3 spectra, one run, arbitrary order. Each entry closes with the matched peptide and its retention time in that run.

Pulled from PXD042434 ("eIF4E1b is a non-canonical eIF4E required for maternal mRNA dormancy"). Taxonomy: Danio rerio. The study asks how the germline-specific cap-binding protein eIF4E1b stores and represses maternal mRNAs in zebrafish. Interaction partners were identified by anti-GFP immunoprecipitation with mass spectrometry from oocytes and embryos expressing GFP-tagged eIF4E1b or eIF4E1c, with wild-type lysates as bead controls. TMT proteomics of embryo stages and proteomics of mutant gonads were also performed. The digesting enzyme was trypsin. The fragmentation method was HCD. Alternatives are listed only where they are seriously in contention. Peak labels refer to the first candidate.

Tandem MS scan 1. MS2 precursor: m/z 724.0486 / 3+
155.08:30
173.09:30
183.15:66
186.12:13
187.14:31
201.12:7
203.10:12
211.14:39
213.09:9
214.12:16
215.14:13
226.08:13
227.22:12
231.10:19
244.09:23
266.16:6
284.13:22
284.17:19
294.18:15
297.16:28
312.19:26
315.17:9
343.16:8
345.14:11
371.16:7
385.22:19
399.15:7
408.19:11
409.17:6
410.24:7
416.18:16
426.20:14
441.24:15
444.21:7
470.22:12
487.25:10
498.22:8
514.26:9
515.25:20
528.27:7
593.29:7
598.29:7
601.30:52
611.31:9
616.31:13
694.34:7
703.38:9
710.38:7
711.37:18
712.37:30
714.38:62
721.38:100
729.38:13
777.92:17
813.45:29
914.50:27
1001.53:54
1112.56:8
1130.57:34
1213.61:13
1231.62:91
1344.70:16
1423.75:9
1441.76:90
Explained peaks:
ion	m/z
b2-H2O+	155.08
b2+	173.09
LP-CO internal	183.15
NV-CO internal	186.12
TL-CO internal	187.14
VT internal	201.12
TE-CO internal	203.10
LP internal	211.14
TE-H2O internal	213.09
NV internal	214.12
TL internal	215.14
EN-H2O internal	226.08
TE internal	231.10
EN internal	244.09
y2-H2O+	266.16
b3-H2O+	284.13
y2+	284.17
TLP-H2O internal	294.18
NVT-H2O internal	297.16
TLP internal	312.19
NVT internal	315.17
ENV internal	343.16
TEN internal	345.14
y3+	385.22
b4-NH3+	399.15
b4+	416.18
PITE internal	441.24
TENV internal	444.21
a5+	487.25
b5-NH3+	498.22
y4+	514.26
b5+	515.25
PITES internal	528.27
b6-H2O+	598.29
y5+	601.30
y11++	616.31
b7-H2O+	711.37
y13-H2O++	712.37
y6+	714.38
y13++	721.38
b7+	729.38
y14++	777.92
y7+	813.45
y8+	914.50
y9+	1001.53
y10-H2O+	1112.56
y10+	1130.57
y11-H2O+	1213.61
y11+	1231.62
y12+	1344.70
y13-H2O+	1423.75
y13+	1441.76
Possible identities: {"ATENVTLPITESTVLSETHK": "secure, 99%"}
RT (min): 76.0

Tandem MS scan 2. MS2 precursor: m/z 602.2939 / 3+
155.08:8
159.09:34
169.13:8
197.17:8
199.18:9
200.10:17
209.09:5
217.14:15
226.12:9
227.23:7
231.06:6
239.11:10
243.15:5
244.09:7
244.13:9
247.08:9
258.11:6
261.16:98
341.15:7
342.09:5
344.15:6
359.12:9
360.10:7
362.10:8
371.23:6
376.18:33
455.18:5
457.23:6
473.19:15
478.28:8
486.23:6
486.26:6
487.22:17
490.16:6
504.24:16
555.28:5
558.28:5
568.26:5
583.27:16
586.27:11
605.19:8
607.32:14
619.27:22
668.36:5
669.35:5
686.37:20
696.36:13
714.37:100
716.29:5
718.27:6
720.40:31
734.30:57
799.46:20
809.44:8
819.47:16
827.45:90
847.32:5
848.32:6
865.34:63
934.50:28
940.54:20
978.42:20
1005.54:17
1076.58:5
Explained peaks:
ion	m/z
DD internal	231.06
y2-H2O+	243.15
DQ internal	244.09
y2-NH3+	244.13
MD internal	247.08
y2+	261.16
EDD-H2O internal	342.09
DDI internal	344.15
DDQ internal	359.12
EDD internal	360.10
MDD internal	362.10
b3+	371.23
y3+	376.18
DDIL internal	457.23
LEDD internal	473.19
y4-H2O+	486.23
b4+	486.26
y4-NH3+	487.22
MDDQ internal	490.16
y4+	504.24
b5-H2O+	583.27
y5+	619.27
a6+	686.37
b6-H2O+	696.36
b6+	714.37
y6-H2O+	716.29
y6+	734.30
a7+	799.46
b7-H2O+	809.44
b7+	827.45
y7-H2O+	847.32
y7-NH3+	848.32
y7+	865.34
b8+	940.54
y8+	978.42
Possible identities: {"KLEDDILIMDDQN[+0.9840]NK": "secure, 98%"}
RT (min): 74.9

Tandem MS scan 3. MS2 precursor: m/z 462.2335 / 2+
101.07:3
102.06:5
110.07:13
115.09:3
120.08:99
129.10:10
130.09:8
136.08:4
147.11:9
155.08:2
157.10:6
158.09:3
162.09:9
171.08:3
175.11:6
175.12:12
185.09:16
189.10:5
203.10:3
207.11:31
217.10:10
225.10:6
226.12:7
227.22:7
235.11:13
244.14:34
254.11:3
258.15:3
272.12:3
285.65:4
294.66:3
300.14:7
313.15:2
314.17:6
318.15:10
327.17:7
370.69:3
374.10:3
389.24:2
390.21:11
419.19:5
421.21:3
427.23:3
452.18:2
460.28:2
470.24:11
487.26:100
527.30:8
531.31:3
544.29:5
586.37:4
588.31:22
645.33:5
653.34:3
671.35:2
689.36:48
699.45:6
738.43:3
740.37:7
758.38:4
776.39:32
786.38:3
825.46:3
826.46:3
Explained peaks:
ion	m/z
imm F	120.08
PG internal	155.08
y1-NH3+	158.09
TT-CO internal	175.11
y1+	175.12
TT-H2O internal	185.09
TT internal	203.10
a2+	207.11
b2-H2O+	217.10
b2+	235.11
y5++	244.14
y6-H2O++	285.65
y6++	294.66
TPGG internal	313.15
b3-H2O+	318.15
y4+	390.21
b4-H2O+	419.19
y5-NH3+	470.24
y5+	487.26
y6+	588.31
y7-H2O+	671.35
y7+	689.36
y8-H2O+	758.38
y8+	776.39
Possible identities: {"FSTTPGGTR": "secure, 99%"}
RT (min): 22.8